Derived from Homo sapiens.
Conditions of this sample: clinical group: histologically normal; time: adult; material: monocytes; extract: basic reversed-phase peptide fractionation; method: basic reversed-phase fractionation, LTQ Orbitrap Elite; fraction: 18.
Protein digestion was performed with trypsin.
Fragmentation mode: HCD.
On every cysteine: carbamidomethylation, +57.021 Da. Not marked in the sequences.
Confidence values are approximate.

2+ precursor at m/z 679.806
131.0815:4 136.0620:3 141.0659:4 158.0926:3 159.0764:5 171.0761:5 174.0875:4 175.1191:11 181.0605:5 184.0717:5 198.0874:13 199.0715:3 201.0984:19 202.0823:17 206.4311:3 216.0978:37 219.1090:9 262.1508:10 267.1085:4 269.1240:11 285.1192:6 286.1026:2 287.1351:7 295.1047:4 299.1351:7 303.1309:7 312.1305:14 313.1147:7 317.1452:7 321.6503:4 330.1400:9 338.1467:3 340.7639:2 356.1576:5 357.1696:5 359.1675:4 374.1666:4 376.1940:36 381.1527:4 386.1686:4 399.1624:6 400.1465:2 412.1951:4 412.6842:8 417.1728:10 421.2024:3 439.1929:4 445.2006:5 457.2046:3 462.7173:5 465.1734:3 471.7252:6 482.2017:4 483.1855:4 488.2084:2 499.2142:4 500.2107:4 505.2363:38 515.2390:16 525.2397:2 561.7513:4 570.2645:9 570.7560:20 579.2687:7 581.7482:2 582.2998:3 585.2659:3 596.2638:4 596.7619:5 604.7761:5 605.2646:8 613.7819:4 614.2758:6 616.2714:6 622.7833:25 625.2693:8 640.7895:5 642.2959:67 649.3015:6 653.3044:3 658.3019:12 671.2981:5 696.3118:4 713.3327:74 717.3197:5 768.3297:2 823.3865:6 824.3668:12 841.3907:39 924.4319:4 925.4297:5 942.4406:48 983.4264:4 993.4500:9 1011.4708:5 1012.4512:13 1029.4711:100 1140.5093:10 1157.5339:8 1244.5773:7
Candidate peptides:
1. (carb)-ASQSTQAHENSR (very strong)
Chemical formula: C51H83N21O23 | Intensity explained: 78% | Backbone bonds with an ion: 11 of 11 | Protein match: Coronin-7 (CORO7, P57737) | Measured neutral mass: 1357.597 Da | Stretches of unproven order: none
Fragment assignments: 158.0926 -> y1-NH3; 174.0875 -> a2; 175.1191 -> y1; 184.0717 -> b2-H2O; 198.0874 -> int. SQ-H2O; 202.0823 -> b2; 216.0978 -> int. SQ; 262.1508 -> y2; 267.1085 -> int. HE; 285.1192 -> int. SQS-H2O; 299.1351 -> int. QST-H2O; 303.1309 -> int. SQS; 312.1305 -> b3-H2O; 313.1147 -> b3-NH3; 317.1452 -> int. QST; 330.1400 -> b3; 338.1467 -> int. AHE; 357.1696 -> y6^2; 359.1675 -> y3-NH3; 376.1940 -> y3; 381.1527 -> int. HEN; 399.1624 -> b4-H2O; 400.1465 -> b4-NH3; 412.1951 -> y7-H2O^2; 412.6842 -> y7-NH3^2; 417.1728 -> b4; 421.2024 -> y7^2; 462.7173 -> y8-H2O^2; 471.7252 -> y8^2; 488.2084 -> y4-NH3; 500.2107 -> b5-H2O; 505.2363 -> y4; 515.2390 -> y9^2; 570.2645 -> y10-H2O^2; 570.7560 -> y10-NH3^2; 579.2687 -> y10^2; 613.7819 -> y11-H2O^2; 614.2758 -> y11-NH3^2; 622.7833 -> y11^2; 625.2693 -> y5-NH3; 642.2959 -> y5; 671.2981 -> precursor-NH3^2; 696.3118 -> y6-NH3; 713.3327 -> y6; 717.3197 -> b7; 823.3865 -> y7-H2O; 824.3668 -> y7-NH3; 841.3907 -> y7; 924.4319 -> y8-H2O; 942.4406 -> y8; 983.4264 -> b9; 1012.4512 -> y9-NH3; 1029.4711 -> y9; 1140.5093 -> y10-NH3; 1157.5339 -> y10